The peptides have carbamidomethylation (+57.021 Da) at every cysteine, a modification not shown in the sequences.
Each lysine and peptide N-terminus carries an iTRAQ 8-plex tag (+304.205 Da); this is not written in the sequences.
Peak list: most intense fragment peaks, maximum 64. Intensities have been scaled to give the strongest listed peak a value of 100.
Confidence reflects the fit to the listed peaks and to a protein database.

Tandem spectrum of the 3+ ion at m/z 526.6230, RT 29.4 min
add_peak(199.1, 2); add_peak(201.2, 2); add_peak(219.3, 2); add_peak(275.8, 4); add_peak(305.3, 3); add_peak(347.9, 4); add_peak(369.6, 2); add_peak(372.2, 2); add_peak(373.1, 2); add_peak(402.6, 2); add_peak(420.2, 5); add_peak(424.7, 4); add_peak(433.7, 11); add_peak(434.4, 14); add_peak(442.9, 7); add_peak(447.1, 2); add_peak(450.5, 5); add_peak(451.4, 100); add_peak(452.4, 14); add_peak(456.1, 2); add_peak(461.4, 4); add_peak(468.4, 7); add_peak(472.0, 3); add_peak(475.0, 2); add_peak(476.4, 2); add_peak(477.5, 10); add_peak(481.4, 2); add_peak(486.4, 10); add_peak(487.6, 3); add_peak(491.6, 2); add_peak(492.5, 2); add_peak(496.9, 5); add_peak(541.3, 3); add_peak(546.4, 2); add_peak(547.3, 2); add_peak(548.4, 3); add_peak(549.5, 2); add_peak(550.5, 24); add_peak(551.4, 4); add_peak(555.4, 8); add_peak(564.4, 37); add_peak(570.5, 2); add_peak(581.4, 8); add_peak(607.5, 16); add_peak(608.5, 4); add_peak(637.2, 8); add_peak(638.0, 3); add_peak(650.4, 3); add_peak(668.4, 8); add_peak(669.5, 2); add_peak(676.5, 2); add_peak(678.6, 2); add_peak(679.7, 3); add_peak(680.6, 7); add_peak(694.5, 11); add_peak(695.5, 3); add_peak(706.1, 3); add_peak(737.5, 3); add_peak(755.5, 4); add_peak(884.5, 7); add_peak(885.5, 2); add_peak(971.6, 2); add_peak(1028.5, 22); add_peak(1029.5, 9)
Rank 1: EFSSESGVK 99%
Modified residues: only the fixed ones
Molecular formula: C55[13C]14H112N16[15N]2O23
Calculated monoisotopic mass: 1576.8558 Da
Matched intensity: 77%
Cleavages seen: 8 of 8
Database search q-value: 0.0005
From protein: Zinc finger protein 512B (Zfp512b, A0A8I6AJD9)
Order not shown by the fragments: none
Fragment assignments: 275.8 y2(2+); 347.9 y4(2+); 433.7 b5-18(2+); 434.4 b1; 442.9 b5(2+); 451.4 y1; 452.4 y1 isotope; 456.1 y6(2+); 477.5 b6-18(2+); 486.4 b6(2+); 550.5 y2; 551.4 y2 isotope; 555.4 b8-18(2+); 564.4 b8(2+); 581.4 b2; 607.5 y3; 608.5 y3 isotope; 650.4 b3-18; 668.4 b3; 669.5 b3 isotope; 676.5 y4-18; 694.5 y4; 695.5 y4 isotope; 755.5 b4; 884.5 b5; 885.5 b5 isotope; 971.6 b6; 1028.5 b7; 1029.5 b7 isotope

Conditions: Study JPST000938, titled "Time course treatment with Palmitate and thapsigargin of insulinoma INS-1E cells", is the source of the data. The sample under study is from Rattus rattus. Conditions of this sample: material: INS-1E insulinoma cells; strain: INS-1E. The enzyme used for digestion was trypsin. The measurements used LTQ Orbitrap Velos as the mass spectrometer and CID for fragmentation. MS2 resolution: low (0.5 m/z tolerance).